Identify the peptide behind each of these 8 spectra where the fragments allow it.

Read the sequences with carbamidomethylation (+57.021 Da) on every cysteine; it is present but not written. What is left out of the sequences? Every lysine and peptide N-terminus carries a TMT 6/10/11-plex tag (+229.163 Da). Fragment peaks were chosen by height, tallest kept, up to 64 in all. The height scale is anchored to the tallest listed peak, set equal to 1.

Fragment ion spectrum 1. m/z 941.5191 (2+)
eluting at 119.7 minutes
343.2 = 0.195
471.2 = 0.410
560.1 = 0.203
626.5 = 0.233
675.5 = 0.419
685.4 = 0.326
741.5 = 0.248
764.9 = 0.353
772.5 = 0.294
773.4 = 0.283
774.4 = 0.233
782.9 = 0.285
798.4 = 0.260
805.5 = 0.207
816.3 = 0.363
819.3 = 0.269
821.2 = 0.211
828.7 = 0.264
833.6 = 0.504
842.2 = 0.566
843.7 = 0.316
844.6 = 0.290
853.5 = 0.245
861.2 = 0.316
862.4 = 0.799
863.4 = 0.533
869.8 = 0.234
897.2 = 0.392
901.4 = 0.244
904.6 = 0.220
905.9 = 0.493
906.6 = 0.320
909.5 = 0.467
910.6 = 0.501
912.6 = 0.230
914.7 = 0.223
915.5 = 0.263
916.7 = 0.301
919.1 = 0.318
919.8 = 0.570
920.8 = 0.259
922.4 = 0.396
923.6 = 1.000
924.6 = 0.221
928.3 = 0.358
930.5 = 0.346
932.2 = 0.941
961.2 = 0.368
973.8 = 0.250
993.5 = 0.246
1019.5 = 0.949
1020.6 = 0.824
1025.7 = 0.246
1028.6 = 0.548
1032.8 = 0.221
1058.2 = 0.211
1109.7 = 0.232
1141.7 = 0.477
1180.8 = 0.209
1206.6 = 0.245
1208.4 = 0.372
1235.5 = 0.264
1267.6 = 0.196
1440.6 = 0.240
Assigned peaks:
* 471.2 = y4
* 853.5 = y8
* 915.5 = b7
* 1028.6 = b8
* 1141.7 = b9
* 626.5 = b4-H2O
* 1180.8 = b10-H2O
* 343.2 = y3 or b1
* 932.2 = precursor-H2O++
Leading candidate: IATEEAALLGPDQPAR selected as M+1 0.55; another sequence or form 0.45

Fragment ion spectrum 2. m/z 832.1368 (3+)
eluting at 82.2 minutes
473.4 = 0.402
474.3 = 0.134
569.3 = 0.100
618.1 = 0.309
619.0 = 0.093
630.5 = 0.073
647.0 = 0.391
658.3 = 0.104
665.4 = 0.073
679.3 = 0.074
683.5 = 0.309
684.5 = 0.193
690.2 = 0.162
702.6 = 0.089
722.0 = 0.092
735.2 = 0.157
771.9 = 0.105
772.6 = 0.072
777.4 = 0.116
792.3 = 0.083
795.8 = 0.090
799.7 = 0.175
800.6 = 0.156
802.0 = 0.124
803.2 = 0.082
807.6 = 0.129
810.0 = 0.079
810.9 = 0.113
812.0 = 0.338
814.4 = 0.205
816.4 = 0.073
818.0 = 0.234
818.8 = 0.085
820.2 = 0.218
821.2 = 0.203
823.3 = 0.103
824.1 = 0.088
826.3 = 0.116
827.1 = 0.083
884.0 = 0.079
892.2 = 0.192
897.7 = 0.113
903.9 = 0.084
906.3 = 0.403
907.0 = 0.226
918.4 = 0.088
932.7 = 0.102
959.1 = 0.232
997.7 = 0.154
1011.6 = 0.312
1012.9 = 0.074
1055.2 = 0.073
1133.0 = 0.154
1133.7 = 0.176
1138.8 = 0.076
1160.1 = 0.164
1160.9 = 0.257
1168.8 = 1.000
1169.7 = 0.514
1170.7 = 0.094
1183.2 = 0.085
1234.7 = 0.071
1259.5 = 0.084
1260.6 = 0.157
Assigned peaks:
* 473.4 = y2
* 683.5 = y4
* 1234.7 = y7
* 618.1 = y7++
* 690.2 = y9++
* 771.9 = y10++
* 823.3 = b4
* 1259.5 = b8
* 630.5 = b8++
* 679.3 = b9++
* 906.3 = b11++
* 665.4 = y4-H2O
* 569.3 = y3-NH3 or y6++
* 474.3 = y2 isotope
Leading candidate: RYNCEYSGPPKPLPK selected as M+1 0.90; RYN[Deamidated]CEYSGPPKPLPK 0.05
Deamidation and a 13C precursor both add about 1 Da.
Matched intensity: 22%
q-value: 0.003

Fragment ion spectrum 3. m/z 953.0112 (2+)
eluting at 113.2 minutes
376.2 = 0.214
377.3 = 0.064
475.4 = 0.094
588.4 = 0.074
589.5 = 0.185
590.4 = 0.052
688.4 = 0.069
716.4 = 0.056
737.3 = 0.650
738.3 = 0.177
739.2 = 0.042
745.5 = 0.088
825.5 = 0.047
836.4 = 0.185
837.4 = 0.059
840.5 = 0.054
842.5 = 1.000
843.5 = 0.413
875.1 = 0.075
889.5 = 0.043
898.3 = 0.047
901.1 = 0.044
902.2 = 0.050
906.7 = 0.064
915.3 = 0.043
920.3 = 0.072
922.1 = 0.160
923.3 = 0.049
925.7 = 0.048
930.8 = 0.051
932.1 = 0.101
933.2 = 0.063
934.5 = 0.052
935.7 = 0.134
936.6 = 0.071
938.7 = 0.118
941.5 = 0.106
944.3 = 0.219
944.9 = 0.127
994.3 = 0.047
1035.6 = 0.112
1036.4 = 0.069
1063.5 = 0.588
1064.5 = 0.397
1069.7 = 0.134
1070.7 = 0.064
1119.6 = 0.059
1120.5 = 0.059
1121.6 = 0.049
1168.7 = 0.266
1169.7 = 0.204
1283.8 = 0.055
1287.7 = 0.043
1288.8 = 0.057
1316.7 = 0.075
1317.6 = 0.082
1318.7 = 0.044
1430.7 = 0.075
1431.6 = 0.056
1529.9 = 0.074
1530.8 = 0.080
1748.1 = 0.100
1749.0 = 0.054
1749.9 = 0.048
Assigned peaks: none made
Leading candidate: no peptide assigned

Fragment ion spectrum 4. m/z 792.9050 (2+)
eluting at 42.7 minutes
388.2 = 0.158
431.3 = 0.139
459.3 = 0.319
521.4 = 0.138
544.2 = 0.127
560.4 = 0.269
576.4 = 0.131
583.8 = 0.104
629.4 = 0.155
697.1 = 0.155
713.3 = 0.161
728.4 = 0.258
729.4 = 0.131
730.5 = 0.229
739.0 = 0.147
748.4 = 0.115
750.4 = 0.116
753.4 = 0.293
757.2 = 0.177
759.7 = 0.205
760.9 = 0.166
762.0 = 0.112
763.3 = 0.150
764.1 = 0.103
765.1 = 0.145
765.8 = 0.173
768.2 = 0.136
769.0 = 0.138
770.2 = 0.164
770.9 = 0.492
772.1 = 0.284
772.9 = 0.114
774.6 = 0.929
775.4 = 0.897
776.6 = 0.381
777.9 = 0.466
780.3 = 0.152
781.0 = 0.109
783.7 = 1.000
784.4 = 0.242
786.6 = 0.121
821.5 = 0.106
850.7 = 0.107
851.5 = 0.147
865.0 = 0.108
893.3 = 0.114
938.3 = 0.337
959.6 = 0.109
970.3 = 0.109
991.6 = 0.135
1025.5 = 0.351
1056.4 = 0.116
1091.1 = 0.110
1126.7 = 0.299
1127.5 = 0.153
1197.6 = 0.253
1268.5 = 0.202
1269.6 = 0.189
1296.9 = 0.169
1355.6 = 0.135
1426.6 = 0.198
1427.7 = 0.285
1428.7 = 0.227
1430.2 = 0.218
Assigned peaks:
* 576.4 = y6
* 851.5 = y9
* 938.3 = y10
* 1025.5 = y11
* 1126.7 = y12
* 1197.6 = y13
* 1268.5 = y14
* 388.2 = b2
* 459.3 = b3
* 560.4 = b4
* 821.5 = b7
* 629.4 = b5-H2O
* 431.3 = a3
* 783.7 = precursor-H2O++
* 1127.5 = y12 isotope
* 1269.6 = y14 isotope
Leading candidate: SAATSSSSTSAGSVR 0.99
Matched intensity: 30%
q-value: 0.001

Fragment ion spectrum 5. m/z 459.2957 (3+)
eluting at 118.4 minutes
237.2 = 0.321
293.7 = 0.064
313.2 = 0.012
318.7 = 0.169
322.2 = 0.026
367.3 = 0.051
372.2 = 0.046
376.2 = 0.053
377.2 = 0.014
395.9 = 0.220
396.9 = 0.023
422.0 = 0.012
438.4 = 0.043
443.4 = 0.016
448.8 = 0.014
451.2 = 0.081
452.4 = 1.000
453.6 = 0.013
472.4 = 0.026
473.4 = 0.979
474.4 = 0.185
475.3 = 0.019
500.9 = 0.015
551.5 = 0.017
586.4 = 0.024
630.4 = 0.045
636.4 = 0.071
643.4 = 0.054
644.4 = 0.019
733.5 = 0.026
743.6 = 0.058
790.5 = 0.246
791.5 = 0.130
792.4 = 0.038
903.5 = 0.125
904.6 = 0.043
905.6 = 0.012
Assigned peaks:
* 376.2 = y1
* 473.4 = y2
* 733.5 = y4
* 367.3 = y4++
* 643.4 = b4
* 322.2 = b4++
* 237.2 = b2++ or y2++
* 395.9 = y5++ or b5++
* 452.4 = y6++ or b6++
* 790.5 = y5 or b5
* 903.5 = y6 or b6
* 377.2 = y1 isotope
* 474.4 = y2 isotope
* 644.4 = b4 isotope
Leading candidate: RSLGFLPK 0.85; another sequence or form 0.15
Matched intensity: 77%
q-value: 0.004

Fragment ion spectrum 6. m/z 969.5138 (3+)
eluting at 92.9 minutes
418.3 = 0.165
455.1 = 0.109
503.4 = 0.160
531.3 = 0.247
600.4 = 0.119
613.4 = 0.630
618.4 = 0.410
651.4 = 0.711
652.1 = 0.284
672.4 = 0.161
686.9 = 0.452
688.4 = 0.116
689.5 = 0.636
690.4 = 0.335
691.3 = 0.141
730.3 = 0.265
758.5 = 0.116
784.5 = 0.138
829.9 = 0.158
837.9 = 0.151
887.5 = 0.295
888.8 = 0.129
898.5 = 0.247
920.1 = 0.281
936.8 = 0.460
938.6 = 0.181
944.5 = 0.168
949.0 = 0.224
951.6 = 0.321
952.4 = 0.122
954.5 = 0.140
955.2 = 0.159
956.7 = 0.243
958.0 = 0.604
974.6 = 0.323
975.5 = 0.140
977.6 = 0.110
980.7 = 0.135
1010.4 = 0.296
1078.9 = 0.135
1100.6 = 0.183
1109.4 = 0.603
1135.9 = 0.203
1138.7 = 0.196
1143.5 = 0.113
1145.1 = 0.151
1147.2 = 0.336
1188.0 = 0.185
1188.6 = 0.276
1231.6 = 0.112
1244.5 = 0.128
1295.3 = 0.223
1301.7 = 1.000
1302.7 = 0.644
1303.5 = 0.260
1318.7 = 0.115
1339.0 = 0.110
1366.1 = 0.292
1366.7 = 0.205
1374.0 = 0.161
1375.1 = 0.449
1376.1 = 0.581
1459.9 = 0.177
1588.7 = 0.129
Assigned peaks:
* 613.4 = y5
* 1301.7 = y9
* 686.9 = y10++
* 1459.9 = y11
* 730.3 = y11++
* 837.9 = y13++
* 1010.4 = y16++
* 1109.4 = y18++
* 1295.3 = y22++
* 418.3 = b2
* 531.3 = b3
* 618.4 = b4
* 689.5 = b5
* 887.5 = b7
* 974.6 = b8
* 1231.6 = b10
* 1318.7 = b11
* 1147.2 = b18++
* 1366.1 = b22++
* 600.4 = b4-H2O
* 503.4 = a3
* 758.5 = b13-H2O++ or a6
* 690.4 = b5 isotope
* 975.5 = b8 isotope
* 1302.7 = y9 isotope
Leading candidate: STLSAPTSPCSQSAPSFKPNQVR selected as M+1 0.99
Matched intensity: 48%
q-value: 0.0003

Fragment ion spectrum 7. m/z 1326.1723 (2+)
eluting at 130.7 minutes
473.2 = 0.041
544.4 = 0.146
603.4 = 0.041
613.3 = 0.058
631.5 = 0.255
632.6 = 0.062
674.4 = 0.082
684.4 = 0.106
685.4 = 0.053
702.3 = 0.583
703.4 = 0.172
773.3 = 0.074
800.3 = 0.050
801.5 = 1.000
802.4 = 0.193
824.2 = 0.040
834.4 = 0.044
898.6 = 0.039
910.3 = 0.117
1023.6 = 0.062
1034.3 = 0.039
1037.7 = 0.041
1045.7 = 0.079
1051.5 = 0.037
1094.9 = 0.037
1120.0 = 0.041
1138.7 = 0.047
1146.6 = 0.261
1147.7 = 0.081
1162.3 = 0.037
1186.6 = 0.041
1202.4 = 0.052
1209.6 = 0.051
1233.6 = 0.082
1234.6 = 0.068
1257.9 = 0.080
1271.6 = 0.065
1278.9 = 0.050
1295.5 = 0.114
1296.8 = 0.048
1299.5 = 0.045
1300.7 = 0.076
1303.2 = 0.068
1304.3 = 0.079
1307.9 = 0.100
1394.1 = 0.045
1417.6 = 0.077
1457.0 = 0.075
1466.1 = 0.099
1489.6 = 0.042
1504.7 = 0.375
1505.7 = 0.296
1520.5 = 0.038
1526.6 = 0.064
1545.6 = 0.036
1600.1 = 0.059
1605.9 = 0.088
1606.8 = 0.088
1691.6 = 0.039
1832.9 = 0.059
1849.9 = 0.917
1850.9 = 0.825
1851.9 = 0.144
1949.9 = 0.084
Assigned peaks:
* 910.3 = y8
* 1023.6 = y9
* 1233.6 = y11
* 1504.7 = y14
* 1605.9 = y15
* 1849.9 = y17
* 473.2 = b3
* 544.4 = b4
* 631.5 = b5
* 702.3 = b6
* 801.5 = b7
* 898.6 = b8
* 1045.7 = b9
* 1146.6 = b10
* 1832.9 = y17-NH3
* 613.3 = b5-H2O
* 684.4 = b6-H2O
* 603.4 = a5
* 674.4 = a6
* 632.6 = b5 isotope
* 703.4 = b6 isotope
* 802.4 = b7 isotope
* 1147.7 = b10 isotope
* 1234.6 = y11 isotope
* 1505.7 = y14 isotope
* 1606.8 = y15 isotope
* 1850.9 = y17 isotope
Leading candidate: GVSASAVPFTPSSPLLSCSQEGSR selected as M+1 0.90
Matched intensity: 74%
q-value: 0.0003

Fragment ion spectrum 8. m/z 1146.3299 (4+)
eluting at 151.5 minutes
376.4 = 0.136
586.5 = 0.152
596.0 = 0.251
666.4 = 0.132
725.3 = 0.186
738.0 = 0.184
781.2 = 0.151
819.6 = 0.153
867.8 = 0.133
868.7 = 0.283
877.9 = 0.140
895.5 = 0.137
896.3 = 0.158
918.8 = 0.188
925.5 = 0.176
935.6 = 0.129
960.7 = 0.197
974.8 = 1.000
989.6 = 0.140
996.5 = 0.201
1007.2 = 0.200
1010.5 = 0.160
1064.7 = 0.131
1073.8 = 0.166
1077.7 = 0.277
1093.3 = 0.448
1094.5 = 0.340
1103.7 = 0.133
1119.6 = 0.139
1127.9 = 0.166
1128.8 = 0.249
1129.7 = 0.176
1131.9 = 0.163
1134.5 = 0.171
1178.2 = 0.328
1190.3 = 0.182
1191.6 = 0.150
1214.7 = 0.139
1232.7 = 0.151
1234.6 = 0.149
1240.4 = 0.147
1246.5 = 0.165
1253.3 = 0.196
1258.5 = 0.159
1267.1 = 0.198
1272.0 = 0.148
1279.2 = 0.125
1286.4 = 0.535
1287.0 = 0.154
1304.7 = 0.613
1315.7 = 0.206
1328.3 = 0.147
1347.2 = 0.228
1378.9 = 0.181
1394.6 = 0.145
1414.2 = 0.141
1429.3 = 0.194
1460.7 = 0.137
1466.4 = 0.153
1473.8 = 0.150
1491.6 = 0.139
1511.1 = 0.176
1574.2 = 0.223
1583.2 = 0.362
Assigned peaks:
* 376.4 = y1
* 725.3 = y4
* 1258.5 = y9
* 819.6 = y12++
* 925.5 = y14++
* 1007.2 = y15++
* 1064.7 = y16++
* 1378.9 = y22++
* 1429.3 = y23++
* 1511.1 = y24++
* 1583.2 = y26++
* 1119.6 = b8
* 1473.8 = b12
* 1077.7 = b18++
* 1093.3 = y27+++ or y17++
Leading candidate: LPCSFATLALLGSYTIQ[Deamidated]SELGDYDPELHGVDYVSDFK selected as M+2 0.50; LPCSFATLALLGSYTIQSELGDYDPELHGVDYVSDFK selected as M+3 0.40
Deamidation and a 13C precursor both add about 1 Da.

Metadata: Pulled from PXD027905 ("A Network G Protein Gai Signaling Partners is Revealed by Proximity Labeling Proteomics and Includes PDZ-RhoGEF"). The origin of the sample is Homo sapiens. Digest: trypsin. Recorded with CID fragmentation (instrument: Orbitrap Fusion). The fragment scans are low resolution (about ±0.5 m/z).